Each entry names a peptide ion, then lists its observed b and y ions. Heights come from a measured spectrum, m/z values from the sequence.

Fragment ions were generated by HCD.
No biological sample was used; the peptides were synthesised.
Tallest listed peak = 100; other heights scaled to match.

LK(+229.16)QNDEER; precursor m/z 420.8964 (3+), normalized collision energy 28
175.119  44 y1
236.178  6 b2++
300.208  3 b3++
304.162  40 y2
395.670  2 y6++
414.742  2 b5++
433.204  44 y3
471.349  100 b2
548.231  49 y4
574.299  66 y7++
599.408  6 b3
662.274  59 y5
790.333  25 y6

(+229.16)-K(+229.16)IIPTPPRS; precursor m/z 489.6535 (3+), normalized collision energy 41
106.050  3 y1
228.632  2 y4++
262.151  3 y2
294.218  100 b1++
350.760  95 b2++
359.204  6 y3
407.302  92 b3++
455.828  5 b4++
456.257  34 y4
506.352  34 b5++
557.304  7 y5
587.428  19 b1
654.357  61 y6
700.512  7 b2
767.441  9 y7
813.596  7 b3
880.525  8 y8

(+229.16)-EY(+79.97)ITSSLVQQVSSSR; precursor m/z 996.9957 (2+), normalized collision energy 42
175.119  60 y1
262.151  15 y2
349.183  15 y3
359.213  100 b1
436.215  33 y4
535.283  33 y5
602.242  71 b2
663.342  22 y6
715.327  25 b3
791.401  17 y7
816.374  17 b4
890.469  16 y8
990.438  13 b6
1003.553  12 y9
1090.585  12 y10
1103.522  6 b7
1177.617  16 y11
1278.665  24 y12
1391.749  12 y13

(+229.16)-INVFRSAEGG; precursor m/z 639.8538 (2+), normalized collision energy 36
133.061  16 y2
262.103  10 y3
343.254  75 b1
420.173  3 y5
430.271  67 b5++
457.297  52 b2
473.787  16 b6++
509.306  15 b7++
556.366  100 b3
573.827  100 b8++
576.274  13 y6
602.338  20 b9++
703.434  55 b4
723.342  24 y7
822.410  18 y8
936.453  93 y9